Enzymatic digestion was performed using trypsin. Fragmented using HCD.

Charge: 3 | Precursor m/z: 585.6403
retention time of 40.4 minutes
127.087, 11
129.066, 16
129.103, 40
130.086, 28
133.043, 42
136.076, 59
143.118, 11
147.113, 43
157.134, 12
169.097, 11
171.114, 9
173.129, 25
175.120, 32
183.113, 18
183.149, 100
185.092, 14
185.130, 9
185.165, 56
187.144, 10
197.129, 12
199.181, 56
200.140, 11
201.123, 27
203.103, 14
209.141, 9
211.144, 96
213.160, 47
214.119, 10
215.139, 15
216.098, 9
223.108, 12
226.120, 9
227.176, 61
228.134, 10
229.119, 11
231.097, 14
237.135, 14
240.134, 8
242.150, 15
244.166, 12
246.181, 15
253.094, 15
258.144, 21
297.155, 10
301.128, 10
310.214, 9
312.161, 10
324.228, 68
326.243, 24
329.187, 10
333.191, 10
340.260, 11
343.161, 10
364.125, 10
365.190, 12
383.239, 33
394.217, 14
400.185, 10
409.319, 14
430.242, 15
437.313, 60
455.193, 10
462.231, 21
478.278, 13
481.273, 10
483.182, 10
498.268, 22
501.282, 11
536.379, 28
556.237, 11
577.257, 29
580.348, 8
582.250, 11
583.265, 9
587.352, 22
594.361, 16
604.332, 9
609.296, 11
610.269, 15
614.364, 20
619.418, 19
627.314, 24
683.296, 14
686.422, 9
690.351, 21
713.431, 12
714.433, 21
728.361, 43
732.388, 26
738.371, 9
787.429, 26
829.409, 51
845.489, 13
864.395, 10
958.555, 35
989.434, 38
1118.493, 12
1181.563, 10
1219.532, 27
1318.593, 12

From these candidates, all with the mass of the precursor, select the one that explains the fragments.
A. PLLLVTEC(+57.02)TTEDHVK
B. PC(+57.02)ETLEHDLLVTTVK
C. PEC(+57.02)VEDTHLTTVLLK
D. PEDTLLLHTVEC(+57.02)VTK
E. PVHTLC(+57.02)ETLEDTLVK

A, peptide PLLLVTEC(+57.02)TTEDHVK. In terms of matched b and y ions, the counts are 16 for A, 2 for B, 2 for C, 1 for D and 3 for E.

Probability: 99%
Ions assigned: {"y1": 147.113, "y2": 246.181, "y3": 383.239, "y4": 498.268, "y5": 627.314, "y6": 728.361, "y7": 829.409, "y8": 989.434, "y9": 1118.493, "y10": 1219.532, "y10++": 610.269, "y11": 1318.593, "b2": 211.144, "b3": 324.228, "b4": 437.313, "b5": 536.379, "y1-H2O": 129.103, "y1-NH3": 130.086, "y5-H2O": 609.296, "b6-H2O": 619.418, "a2": 183.149, "a4": 409.319, "internal-LLV": 326.243, "internal-LLL": 340.260, "internal-TEDH": 483.182, "imm C(cam)": 133.043}